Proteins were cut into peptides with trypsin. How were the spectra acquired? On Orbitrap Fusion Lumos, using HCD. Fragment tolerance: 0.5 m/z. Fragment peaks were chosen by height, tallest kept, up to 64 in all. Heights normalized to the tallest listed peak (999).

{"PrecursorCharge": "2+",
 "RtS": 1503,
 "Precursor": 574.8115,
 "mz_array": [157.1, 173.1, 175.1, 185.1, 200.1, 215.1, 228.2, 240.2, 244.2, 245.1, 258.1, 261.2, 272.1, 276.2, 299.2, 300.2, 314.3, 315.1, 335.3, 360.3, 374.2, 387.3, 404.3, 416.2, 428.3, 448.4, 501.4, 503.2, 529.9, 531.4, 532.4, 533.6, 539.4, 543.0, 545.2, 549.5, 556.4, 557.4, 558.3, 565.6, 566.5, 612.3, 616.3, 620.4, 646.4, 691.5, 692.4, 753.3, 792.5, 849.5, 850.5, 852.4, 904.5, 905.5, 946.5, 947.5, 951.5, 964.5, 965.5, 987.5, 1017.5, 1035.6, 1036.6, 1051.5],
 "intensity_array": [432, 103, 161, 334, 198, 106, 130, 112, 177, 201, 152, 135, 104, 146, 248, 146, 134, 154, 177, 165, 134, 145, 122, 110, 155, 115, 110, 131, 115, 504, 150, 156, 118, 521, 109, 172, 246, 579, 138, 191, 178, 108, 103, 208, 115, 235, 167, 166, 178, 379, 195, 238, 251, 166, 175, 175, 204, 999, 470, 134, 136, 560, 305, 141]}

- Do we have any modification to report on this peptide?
  None to report.

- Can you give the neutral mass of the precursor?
  The value is 1147.608 Da, the product of (m/z − 1.00728) and 2.

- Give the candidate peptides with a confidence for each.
  1. IADGTAATISTK, 99%

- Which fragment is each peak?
  a2 (157.1); b2 (185.1); b3 (300.2); y3 (335.3); y4 (448.4); y5-H2O (531.4); y5 (549.5); y6 (620.4); y7 (691.5); y8 (792.5); y9 (849.5); y9 isotope (850.5); y10-H2O (946.5); y10 (964.5); y10 isotope (965.5); y11-H2O (1017.5); y11 (1035.6); y11 isotope (1036.6)